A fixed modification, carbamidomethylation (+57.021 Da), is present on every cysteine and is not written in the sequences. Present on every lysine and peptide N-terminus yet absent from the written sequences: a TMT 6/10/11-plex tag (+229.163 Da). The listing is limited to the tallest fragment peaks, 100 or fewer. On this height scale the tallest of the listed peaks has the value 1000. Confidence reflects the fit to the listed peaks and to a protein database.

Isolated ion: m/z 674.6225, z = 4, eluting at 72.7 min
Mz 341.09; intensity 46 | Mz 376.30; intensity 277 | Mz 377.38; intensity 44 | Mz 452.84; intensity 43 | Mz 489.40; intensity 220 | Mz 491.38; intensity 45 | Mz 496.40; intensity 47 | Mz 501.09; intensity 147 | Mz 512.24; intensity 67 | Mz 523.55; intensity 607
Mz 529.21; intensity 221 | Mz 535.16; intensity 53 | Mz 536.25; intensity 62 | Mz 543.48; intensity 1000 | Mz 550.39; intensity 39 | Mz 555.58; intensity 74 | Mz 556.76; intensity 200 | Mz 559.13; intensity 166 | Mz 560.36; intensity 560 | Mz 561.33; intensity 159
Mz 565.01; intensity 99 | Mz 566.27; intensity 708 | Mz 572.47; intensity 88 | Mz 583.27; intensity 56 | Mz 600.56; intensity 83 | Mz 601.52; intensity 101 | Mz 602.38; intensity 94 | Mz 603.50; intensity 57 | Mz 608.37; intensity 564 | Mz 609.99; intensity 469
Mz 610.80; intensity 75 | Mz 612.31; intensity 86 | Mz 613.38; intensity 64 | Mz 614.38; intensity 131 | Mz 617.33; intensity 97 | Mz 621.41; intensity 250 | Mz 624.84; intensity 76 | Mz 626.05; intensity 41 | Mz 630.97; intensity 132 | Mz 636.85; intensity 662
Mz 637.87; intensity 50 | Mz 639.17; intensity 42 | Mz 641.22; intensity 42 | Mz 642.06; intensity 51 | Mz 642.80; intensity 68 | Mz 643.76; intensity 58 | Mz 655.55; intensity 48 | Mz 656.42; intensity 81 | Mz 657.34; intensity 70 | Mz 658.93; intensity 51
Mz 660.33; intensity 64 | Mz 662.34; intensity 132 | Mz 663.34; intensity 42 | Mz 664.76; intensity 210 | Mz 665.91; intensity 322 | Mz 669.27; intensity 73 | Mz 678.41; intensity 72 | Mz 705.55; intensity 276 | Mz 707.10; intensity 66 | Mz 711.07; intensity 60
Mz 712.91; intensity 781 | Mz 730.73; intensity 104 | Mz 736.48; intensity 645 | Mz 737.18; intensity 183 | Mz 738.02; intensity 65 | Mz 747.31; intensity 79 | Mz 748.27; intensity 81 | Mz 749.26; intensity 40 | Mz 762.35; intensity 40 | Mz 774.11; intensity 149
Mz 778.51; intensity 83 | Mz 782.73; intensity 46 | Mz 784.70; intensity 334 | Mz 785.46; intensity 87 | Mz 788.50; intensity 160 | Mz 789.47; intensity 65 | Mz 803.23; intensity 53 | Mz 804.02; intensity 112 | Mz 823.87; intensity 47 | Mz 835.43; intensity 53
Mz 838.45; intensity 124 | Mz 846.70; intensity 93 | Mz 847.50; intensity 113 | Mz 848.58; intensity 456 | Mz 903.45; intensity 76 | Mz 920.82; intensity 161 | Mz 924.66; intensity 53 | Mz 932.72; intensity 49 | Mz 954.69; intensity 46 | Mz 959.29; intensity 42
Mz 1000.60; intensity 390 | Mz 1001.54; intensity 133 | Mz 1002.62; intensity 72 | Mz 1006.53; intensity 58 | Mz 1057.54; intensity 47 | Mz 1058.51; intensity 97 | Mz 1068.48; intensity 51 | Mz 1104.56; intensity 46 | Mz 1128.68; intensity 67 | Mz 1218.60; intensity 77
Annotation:
- 376.30: y1
- 377.38: y1 13C
- 489.40: y2
- 501.09: y7++
- 523.55: b10+++
- 560.36: y3
- 561.33: y3 13C
- 565.01: y8++
- 566.27: b11+++
- 609.99: b7++
- 636.85: b13+++
- 678.41: b8++
- 712.91: b15+++
- 736.48: b16+++
- 774.11: b17+++
- 784.70: b10++
- 788.50: y5
- 789.47: y5 13C
- 848.58: b11++
- 903.45: y6
- 954.69: b13++
- 1000.60: y7
- 1001.54: y7 13C
- 1128.68: y8
Interpretation: KMNGTLDHPDQPDLDAIK
Confidence: firm
Chemical formula: C109[13C]12H198N27[15N]3O36S
Theoretical neutral mass: 2694.4619 Da
Mass error: -0.4 ppm
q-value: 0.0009
Source protein: Isoform 4 of CUGBP Elav-like family member 1 (CELF1, Q92879-4)
Protein's organism: Homo sapiens

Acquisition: Source organism: Homo sapiens. Proteins were proteolysed with trypsin. MS2 spectra: CID, acquired on Orbitrap Fusion Lumos. Fragment m/z values are accurate only to about 0.5.